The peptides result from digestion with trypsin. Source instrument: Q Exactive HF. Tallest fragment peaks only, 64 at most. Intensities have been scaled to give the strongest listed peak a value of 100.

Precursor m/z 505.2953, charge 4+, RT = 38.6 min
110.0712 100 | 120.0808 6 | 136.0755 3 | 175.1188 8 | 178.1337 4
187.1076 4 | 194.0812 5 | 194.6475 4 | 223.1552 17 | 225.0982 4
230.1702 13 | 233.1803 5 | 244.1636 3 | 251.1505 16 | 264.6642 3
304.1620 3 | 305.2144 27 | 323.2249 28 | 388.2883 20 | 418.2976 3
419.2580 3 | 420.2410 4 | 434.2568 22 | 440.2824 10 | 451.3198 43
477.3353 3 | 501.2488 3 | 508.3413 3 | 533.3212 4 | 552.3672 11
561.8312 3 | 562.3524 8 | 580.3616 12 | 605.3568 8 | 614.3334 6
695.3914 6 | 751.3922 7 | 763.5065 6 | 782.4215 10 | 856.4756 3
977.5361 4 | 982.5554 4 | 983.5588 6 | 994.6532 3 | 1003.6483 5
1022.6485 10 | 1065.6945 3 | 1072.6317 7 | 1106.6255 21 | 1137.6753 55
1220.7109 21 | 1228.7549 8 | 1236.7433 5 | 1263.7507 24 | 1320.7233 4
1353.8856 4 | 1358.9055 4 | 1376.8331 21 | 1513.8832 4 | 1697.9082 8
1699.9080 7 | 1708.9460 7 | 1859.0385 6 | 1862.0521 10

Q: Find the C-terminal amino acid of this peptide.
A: Residue: lysine (K).

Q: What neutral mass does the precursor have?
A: 2017.152 Da [(m/z − 1.00728) × 4].

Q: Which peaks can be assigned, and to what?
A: 1137.6753 b5 | 451.3198 y1 | 305.2144 cleaved tag | 434.2568 b1 | 580.3616 y2 | 782.4215 y4 | 1022.6485 b4 | 562.3524 a3 | 605.3568 GK[+304.2071]D internal | 695.3914 y3 | 1236.7433 b6 | 533.3212 b2 | 994.6532 a4

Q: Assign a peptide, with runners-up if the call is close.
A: [+304.2071]-EVGK[+304.2071]DVSDEK[+304.2071] - confident, 99%

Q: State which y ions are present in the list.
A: y1, y2, y3 and y4.

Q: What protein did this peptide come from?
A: Citrate synthase, mitochondrial (Cs, Q8VHF5), residues 318 to 327; number of other genes with the same peptide: 1.

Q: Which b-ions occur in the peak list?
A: b1, b2, b4, b5 and b6.